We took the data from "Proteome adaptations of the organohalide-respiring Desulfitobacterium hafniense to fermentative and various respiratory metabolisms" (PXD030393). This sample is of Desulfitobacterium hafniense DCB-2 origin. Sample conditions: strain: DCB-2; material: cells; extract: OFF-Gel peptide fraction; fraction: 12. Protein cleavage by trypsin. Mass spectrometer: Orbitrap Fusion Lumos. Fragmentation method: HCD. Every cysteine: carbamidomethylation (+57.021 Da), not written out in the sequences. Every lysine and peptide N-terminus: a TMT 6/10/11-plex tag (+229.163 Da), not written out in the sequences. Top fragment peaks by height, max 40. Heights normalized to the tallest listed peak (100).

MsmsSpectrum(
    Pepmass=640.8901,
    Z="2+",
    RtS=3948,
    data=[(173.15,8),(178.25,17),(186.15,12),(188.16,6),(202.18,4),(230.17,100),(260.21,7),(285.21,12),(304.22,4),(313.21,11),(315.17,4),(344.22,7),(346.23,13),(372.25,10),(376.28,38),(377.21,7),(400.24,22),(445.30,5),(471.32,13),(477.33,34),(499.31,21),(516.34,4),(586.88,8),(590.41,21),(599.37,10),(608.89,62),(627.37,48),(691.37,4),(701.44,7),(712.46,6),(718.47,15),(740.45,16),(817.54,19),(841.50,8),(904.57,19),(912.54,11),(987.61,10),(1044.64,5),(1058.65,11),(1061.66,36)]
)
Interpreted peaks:
* 376.28 = y1 +K
* 477.33 = y2 +T
* 590.41 = y3 +I
* 718.47 = y4 +Q
* 817.54 = y5 +V
* 904.57 = y6 +S
* 377.21 = b1 +M[+15.9949]
* 691.37 = b4 +SVQ
* 701.44 = y4-NH3
* 400.24 = b2-CH4SO
* 499.31 = b3-CH4SO
* 627.37 = b4-CH4SO
* 740.45 = b5-CH4SO
* 841.50 = b6-CH4SO
* 608.89 = precursor-CH4SO 2+
* 315.17 = int(SVQ)
* 230.17 = cleaved tag
Interpretation: M[+15.9949]SVQITK (confidence 99%)
Elemental formula: C50[13C]8H103N11[15N]2O16S; Mass error: +6.3 ppm; Matched intensity: 66%; Bond coverage: 6 of 6; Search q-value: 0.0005; Protein: HTH-type transcriptional regulatory protein TyrR (Dhaf_0365, B8G1Q9); Position in protein: 83-89; Protein's organism: Desulfitobacterium hafniense; Measured neutral mass: 1279.766 Da